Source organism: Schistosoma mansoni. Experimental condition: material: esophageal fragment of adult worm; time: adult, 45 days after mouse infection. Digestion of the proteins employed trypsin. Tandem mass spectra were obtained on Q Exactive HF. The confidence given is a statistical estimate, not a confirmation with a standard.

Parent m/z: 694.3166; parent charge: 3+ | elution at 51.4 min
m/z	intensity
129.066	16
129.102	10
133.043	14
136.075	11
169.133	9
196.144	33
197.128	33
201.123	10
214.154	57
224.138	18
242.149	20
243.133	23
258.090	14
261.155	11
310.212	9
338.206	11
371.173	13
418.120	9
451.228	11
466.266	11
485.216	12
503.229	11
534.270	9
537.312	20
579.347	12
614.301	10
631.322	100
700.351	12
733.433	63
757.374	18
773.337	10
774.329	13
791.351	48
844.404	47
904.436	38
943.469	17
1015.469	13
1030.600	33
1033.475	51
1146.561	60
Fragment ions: 700.35 -> y(5); 757.37 -> y(6) +G; 844.40 -> y(7) +S; 943.47 -> y(8) +V; 503.23 -> b(5); 485.22 -> b(5)-H2O; 133.04 -> C(cam) immonium; 136.08 -> Y immonium
Matches:
- ATC(cam)GLPQSYC(cam)VSGPNQWR (90%)
Precursor mass error: +1.2 ppm
Observed mass: 2079.928 Da
Residues the ladder does not order: A1-L5, P6-C10, P14-R18
Apparently also in the isolation window: QIIEIC(cam)PC(cam)LNK/2 at m/z 694.36, with 242.15 -> b(2); 261.16 -> y(2); 534.27 -> y(4); 631.32 -> y(5); 791.35 -> y(6); 904.44 -> y(7); 1033.48 -> y(8); 1146.56 -> y(9)